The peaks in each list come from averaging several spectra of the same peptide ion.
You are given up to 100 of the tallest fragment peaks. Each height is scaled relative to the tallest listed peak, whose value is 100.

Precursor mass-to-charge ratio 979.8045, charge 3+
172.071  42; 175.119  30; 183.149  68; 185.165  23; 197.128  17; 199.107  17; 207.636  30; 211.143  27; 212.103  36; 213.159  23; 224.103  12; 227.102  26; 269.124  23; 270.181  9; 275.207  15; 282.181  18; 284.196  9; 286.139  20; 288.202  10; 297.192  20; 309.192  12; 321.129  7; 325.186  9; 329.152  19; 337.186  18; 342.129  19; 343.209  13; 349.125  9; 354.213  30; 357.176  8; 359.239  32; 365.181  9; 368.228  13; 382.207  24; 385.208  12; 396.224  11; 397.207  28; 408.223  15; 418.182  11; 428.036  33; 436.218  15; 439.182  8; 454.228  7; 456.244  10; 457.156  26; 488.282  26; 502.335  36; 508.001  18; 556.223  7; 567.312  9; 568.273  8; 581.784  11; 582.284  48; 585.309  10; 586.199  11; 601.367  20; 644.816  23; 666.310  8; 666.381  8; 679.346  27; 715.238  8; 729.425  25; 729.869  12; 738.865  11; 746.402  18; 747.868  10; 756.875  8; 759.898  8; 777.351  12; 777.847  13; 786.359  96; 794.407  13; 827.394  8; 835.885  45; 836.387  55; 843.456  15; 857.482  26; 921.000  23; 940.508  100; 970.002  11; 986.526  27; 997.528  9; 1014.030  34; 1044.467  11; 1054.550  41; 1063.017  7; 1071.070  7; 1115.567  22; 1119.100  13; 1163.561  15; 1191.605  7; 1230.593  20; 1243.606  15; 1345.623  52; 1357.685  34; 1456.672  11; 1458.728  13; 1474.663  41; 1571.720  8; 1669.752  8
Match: DELRQY[Phospho]LLRVPEDDEEQQLEALR (confidence 99%)
PTMs: phosphorylation on Y6
Formula: C122H198N35O47P
Bonds covered: 13 of 22
Source protein: Bifunctional glutamine synthetase adenylyltransferase/adenylyl-removing enzyme (glnE, P30870)
Protein positions: 596-618
Species: Escherichia coli
Order not fixed by the main ion series: D1-V10
Peak labels: y13^2 = 786.359, y11 = 1345.623, y12 = 1474.663, y3 = 359.239, y1 = 175.119, y8 = 986.526, y4 = 488.282, int PEDD = 457.156, y7 = 857.482, y6 = 729.425, y9 = 1115.567, y10 = 1230.593, y5 = 601.367, int PED = 342.129, y13-17^2 = 777.847, y13-18^2 = 777.351, int PEDDE = 586.199, y2 = 288.202, y13 = 1571.720, int PEDDEE = 715.238

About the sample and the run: Sample species: Escherichia coli. Method used for fragmentation: HCD.